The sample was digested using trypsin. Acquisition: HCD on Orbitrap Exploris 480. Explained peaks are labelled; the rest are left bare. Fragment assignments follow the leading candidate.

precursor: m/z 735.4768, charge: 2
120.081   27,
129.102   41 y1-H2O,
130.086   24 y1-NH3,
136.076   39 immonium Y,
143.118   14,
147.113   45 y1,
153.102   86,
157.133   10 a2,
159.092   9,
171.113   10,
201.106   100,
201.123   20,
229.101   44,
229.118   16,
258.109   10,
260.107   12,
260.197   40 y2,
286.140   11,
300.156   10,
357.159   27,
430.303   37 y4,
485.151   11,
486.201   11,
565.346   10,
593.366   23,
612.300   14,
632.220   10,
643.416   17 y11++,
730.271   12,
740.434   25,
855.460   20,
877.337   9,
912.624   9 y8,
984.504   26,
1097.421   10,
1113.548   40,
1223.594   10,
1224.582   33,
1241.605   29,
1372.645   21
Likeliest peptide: ALPYLIQKLGLLK (0.90)
PTMs: none; Precursor error: +0.6 ppm; Matched intensity: 27%; Bond coverage: 5 of 12; Precursor neutral mass: 1468.939 Da